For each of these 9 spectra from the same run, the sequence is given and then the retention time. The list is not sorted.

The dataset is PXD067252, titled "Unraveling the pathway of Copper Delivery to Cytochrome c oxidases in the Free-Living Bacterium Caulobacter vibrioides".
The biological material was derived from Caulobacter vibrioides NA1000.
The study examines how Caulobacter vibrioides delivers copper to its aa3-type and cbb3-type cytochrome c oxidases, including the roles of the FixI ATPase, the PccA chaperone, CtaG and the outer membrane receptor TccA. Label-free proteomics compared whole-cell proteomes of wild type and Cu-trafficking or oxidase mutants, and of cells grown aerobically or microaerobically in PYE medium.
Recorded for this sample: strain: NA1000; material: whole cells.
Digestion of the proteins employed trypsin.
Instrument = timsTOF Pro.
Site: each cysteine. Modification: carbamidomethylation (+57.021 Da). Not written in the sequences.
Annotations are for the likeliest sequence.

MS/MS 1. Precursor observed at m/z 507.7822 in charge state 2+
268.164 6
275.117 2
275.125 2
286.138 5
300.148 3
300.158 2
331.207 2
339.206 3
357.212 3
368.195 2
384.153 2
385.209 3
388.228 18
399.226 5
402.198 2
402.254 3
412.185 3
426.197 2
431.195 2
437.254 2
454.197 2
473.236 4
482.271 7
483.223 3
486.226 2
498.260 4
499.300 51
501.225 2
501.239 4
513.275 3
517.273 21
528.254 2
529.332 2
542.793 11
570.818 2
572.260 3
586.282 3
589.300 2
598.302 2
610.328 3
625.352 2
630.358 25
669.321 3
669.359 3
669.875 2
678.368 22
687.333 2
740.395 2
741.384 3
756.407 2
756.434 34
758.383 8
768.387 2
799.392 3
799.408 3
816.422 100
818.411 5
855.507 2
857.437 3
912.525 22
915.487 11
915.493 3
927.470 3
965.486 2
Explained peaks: y8 = 816.42, y6 = 630.36, y5 = 517.27, y4 = 388.23, y9 = 915.49, internal VGEI = 399.23, internal VGE = 286.14, a4 = 357.21, y7-H2O = 741.38, y8-NH3 = 799.39, b4 = 385.21, internal GEI = 300.16, y3 = 331.21
Potential peptides:
  VVGEIEGVGR - high, 99%
Recorded at 25.3 min

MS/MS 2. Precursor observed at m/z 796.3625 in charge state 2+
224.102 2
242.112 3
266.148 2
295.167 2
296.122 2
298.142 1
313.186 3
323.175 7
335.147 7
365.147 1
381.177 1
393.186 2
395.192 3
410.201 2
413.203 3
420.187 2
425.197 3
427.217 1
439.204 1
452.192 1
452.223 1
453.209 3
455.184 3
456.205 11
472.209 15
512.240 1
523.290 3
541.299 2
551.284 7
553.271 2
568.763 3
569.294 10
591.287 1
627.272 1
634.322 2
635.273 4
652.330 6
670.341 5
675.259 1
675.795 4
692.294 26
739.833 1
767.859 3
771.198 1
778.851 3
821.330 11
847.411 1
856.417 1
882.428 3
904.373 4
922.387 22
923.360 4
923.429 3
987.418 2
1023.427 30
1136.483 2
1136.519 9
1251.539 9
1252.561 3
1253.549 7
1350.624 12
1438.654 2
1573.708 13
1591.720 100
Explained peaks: parent = 1591.72, y8 = 1023.43, y5 = 692.29, y7 = 922.39, y3 = 472.21, y11 = 1350.62, y6 = 821.33, b5 = 456.21, b6 = 569.29, y9 = 1136.52, y10 = 1251.54, y2 = 335.15, b6-H2O = 551.28, b4-H2O = 323.18, b7-H2O = 652.33, b7 = 670.34, y7-H2O = 904.37, y4 = 635.27, y9++ = 568.76, b9-H2O = 882.43, b3 = 242.11, y13++ = 767.86, y3-NH3 = 455.18, b3-H2O = 224.10, a6 = 541.30, y5-NH3 = 675.26
Potential peptides:
  GPSVDLTTEGYHCR - high, 99%
Recorded at 25.3 min

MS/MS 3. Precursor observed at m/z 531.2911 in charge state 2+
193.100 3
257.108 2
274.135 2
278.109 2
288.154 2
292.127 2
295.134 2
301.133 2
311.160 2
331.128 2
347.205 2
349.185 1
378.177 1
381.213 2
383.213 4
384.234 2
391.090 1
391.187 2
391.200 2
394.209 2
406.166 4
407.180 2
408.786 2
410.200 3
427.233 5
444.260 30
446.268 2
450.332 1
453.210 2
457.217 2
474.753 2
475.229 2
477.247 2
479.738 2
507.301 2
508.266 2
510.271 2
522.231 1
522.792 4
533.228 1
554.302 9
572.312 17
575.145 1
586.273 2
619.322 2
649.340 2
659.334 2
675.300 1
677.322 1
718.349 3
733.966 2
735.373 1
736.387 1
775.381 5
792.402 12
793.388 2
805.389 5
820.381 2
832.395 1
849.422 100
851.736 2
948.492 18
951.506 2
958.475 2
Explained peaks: y8 = 849.42, y4 = 444.26, y9 = 948.49, y5 = 572.31, y7 = 792.40, y5-H2O = 554.30, y4-NH3 = 427.23, y7-NH3 = 775.38, y6-NH3 = 718.35, y9++ = 474.75, y3 = 347.21, internal YQ = 292.13, y8-NH3 = 832.40, y6 = 735.37
Potential peptides:
  LVGGYQPTAR - high, 99%
Recorded at 21.9 min

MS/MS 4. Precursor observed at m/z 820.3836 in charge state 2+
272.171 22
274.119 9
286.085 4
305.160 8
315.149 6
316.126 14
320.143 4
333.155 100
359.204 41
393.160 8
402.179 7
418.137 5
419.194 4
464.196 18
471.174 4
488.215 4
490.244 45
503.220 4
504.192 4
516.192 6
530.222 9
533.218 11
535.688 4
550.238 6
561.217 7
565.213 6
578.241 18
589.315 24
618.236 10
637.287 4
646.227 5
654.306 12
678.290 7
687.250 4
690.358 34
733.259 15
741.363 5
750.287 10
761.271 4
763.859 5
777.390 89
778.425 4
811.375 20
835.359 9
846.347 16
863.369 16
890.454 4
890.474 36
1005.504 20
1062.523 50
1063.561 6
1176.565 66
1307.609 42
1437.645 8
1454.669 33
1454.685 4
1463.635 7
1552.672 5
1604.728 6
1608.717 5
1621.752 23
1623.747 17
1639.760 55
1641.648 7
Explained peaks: b3 = 333.16, y7 = 777.39, y11 = 1176.57, parent = 1639.76, y10 = 1062.52, y4 = 490.24, y12 = 1307.61, y3 = 359.20, y8 = 890.47, y6 = 690.36, y13 = 1454.67, y5 = 589.32, y2 = 272.17, y9 = 1005.50, parent-H2O++ = 811.38, b5 = 578.24, b4 = 464.20, b8-NH3 = 846.35, b8 = 863.37, b7-NH3 = 733.26, b3-NH3 = 316.13, y12++ = 654.31, b7 = 750.29, b6-NH3 = 618.24, a3 = 305.16, y13-NH3 = 1437.65, internal FMN = 393.16, b5-NH3 = 561.22, b3-H2O = 315.15, internal MNGD = 418.14, internal STVM = 419.19
Potential peptides:
  NAFMNGDISTVMSPR - high, 99%
Recorded at 37.8 min

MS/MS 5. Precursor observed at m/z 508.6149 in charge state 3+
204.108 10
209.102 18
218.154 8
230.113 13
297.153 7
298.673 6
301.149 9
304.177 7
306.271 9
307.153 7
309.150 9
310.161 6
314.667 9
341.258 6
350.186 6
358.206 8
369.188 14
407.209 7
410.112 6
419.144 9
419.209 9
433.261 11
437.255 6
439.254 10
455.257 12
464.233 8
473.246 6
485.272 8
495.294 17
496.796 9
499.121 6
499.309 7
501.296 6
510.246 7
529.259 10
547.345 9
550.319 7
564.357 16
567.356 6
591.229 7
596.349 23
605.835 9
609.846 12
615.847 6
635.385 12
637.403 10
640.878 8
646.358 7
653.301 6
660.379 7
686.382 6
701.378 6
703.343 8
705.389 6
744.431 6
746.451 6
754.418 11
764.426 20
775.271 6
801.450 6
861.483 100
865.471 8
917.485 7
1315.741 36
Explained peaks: y7 = 861.48, y11 = 1315.74, y6 = 764.43, b2 = 209.10, y8++ = 495.29, y4 = 564.36, y5 = 635.39, y10++ = 609.85, b4++ = 204.11, y11+++ = 439.25, y9-H2O++ = 550.32, b4 = 407.21
Potential peptides:
  AHPTQKPEALLYR - high, 99%
Recorded at 23.5 min

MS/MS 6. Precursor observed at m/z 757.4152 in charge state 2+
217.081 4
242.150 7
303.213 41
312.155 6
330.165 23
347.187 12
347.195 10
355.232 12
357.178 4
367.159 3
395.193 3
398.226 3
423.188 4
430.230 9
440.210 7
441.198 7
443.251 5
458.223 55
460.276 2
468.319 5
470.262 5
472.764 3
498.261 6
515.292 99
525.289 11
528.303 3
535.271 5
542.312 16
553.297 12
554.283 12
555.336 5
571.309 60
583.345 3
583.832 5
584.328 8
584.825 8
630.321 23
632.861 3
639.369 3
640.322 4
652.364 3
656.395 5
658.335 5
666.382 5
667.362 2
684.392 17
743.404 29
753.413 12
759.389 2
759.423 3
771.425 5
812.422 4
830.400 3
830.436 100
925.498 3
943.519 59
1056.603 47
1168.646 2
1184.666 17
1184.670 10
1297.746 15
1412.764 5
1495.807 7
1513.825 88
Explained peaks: y7 = 830.44, y4 = 515.29, parent = 1513.83, b5 = 571.31, y8 = 943.52, b4 = 458.22, y9 = 1056.60, y2 = 303.21, y6 = 743.40, y5 = 630.32, b3 = 330.17, b6 = 684.39, y10 = 1184.67, y11 = 1297.75, b5-H2O = 553.30, internal LQL = 355.23, b7-H2O = 753.41, b5-NH3 = 554.28, a4 = 430.23, b4-NH3 = 441.20, internal LQ = 242.15, b4-H2O = 440.21, y4-NH3 = 498.26, b3-H2O = 312.16, b7 = 771.43, internal LQLI = 468.32, a6 = 656.40, y10-H2O++ = 583.83, y12 = 1412.76, internal DLQL = 470.26, b6-H2O = 666.38, internal DLQ = 357.18, y7-H2O = 812.42, b2 = 217.08, b6-NH3 = 667.36
Potential peptides:
  TDLQLISIDPDKR - high, 99%
Recorded at 36.4 min

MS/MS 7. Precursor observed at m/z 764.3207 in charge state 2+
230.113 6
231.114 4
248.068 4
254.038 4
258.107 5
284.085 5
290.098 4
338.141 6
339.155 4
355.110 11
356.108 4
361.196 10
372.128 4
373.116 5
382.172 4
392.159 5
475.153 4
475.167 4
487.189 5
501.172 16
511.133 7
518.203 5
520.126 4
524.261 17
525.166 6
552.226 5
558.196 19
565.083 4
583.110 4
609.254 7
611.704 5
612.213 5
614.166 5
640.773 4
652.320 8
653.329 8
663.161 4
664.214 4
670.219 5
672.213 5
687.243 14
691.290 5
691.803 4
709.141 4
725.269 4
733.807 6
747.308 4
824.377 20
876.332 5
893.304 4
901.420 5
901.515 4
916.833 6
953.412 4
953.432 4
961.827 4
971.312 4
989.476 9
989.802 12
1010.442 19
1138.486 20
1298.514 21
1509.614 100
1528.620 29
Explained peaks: y10 = 1298.51, y6 = 824.38, y9 = 1138.49, y8 = 1010.44, b5-NH3 = 558.20, y3 = 524.26, b4-NH3 = 501.17, b6-NH3 = 687.24, y2 = 361.20, y4 = 652.32, b2 = 230.11, b8 = 876.33, b4 = 518.20, y11-H2O++ = 691.29, b3-NH3 = 373.12, y7 = 953.41, b3-H2O = 372.13
Potential peptides:
  QTCQGEGDQYWR - high, 99%
Recorded at 23.0 min

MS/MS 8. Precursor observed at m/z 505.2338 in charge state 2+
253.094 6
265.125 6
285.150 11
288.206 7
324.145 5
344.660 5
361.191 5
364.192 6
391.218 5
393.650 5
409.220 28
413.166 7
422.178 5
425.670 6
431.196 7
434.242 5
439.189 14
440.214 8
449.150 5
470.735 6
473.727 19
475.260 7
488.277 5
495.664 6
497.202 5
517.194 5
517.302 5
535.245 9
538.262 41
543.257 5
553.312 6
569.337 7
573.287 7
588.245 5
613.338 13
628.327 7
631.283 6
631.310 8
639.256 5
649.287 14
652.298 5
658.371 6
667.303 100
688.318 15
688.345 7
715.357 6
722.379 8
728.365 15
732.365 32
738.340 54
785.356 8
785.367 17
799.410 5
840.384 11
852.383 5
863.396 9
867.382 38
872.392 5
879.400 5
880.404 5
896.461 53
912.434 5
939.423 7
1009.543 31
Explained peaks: y5 = 667.30, y6 = 738.34, y4 = 538.26, y7 = 867.38, y3 = 409.22, y5-H2O = 649.29
Potential peptides:
  AAEAEESFR - high, 99%
Recorded at 18.0 min

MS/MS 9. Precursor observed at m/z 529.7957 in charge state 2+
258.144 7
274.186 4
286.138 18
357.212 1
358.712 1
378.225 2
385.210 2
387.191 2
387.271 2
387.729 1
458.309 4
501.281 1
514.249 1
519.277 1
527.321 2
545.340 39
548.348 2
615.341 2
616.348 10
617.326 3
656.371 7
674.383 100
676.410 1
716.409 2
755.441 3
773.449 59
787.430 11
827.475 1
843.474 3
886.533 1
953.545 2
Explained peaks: y6 = 674.38, y7 = 773.45, y5 = 545.34, b3 = 286.14, y6-H2O = 656.37, a3 = 258.14, y2 = 274.19, y4 = 458.31, y7-H2O = 755.44, b4 = 385.21, y7-H2O++ = 378.23, y3 = 387.27, b5 = 514.25, a4 = 357.21, y8 = 886.53
Potential peptides:
  DGLVESALVR - high, 99%
Recorded at 34.9 min